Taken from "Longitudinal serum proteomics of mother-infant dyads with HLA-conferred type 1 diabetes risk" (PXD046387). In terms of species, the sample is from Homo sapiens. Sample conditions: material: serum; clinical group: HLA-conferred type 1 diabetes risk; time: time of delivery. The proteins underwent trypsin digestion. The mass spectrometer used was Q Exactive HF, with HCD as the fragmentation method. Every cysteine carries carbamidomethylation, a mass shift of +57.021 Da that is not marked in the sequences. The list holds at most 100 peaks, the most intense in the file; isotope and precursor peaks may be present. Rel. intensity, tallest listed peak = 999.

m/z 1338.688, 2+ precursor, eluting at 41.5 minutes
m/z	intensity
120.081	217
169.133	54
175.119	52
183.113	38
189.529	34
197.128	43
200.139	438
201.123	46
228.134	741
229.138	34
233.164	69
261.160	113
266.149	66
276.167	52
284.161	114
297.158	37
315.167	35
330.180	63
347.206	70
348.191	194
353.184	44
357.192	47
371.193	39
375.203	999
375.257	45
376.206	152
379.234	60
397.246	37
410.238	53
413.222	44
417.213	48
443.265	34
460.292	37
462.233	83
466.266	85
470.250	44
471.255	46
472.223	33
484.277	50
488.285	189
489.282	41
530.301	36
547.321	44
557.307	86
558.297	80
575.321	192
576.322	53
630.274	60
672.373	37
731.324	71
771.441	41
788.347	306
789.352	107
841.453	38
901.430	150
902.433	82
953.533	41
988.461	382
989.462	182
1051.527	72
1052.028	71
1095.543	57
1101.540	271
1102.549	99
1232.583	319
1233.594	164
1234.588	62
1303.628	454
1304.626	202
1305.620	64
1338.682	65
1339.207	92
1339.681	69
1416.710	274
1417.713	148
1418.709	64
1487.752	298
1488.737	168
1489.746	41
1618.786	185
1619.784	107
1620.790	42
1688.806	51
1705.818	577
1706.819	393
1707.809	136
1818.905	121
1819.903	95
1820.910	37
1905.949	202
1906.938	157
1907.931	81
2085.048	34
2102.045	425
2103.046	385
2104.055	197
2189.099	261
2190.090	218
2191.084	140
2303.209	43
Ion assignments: 375.203 (b3); 228.134 (b2); 1705.818 (y16); 1303.628 (y12); 200.139 (a2); 2102.045 (y20); 1706.819 (y16 13C); 2103.046 (y20 13C); 988.461 (y9); 1232.583 (y11); 788.347 (y7); 1487.752 (y14); 1416.710 (y13); 1101.540 (y10); 2189.099 (y21); 2190.090 (y21 13C); 120.081 (imm(F)); 1905.949 (y18); 1304.626 (y12 13C); 2104.055 (y20 13C2); 348.191 (int(FIS)); 575.321 (b5); 488.285 (b4); 1618.786 (y15); 989.462 (y9 13C); 1233.594 (y11 13C); 1906.938 (y18 13C); 376.206 (b3 13C); 901.430 (y8); 1417.713 (y13 13C); 2191.084 (y21 13C2); 1707.809 (y16 13C2); 1818.905 (y17); 284.161 (int(SPV)); 261.160 (int(IF)); 1619.784 (y15 13C); 789.352 (y7 13C); 1102.549 (y10 13C); 1819.903 (y17 13C); 557.307 (b5-H2O); 902.433 (y8 13C); 1907.931 (y18 13C2); 558.297 (b5-NH3); 1051.527 (y20^2); 731.324 (y6); 1052.028 (y20^2 13C); 347.206 (a3); 233.164 (int(IF-CO)); 266.149 (int(SPV-H2O)); 1338.682 (precursor^2); 1305.620 (y12 13C2); 1418.709 (y13 13C2); 330.180 (int(FIS-H2O)); 1234.588 (y11 13C2); 630.274 (y5); 169.133 (int(PV-CO)); 576.322 (b5 13C); 175.119 (y1); 276.167 (y2); 1688.806 (y16-NH3); 484.277 (int(PVSIS)); 357.192 (b3-H2O); 471.255 (b4-NH3); 201.123 (int(IS)); 413.222 (y3); 470.250 (y4); 547.321 (a5); 197.128 (int(PV)); 1620.790 (y15 13C2); 953.533 (b9-H2O); 771.441 (b7); 371.193 (int(SPVS)); 183.113 (int(IS-H2O)); 841.453 (b8-NH3); 460.292 (a4); 1820.910 (y17 13C2); 397.246 (int(ISPV)); 672.373 (b6); 229.138 (b2 13C); 2085.048 (y20-NH3)
Shortlist:
  NIFISPVSISMALAMLSLGTCGHTR - near certain
Modified residues: only the fixed ones
Formula: C116H194N32O34S3
Monoisotopic mass: 2675.3597 Da
Protein match: Corticosteroid-binding globulin (SERPINA6, P08185)
Neutral mass: 2675.361 Da
Stretches of unproven order: N1-I2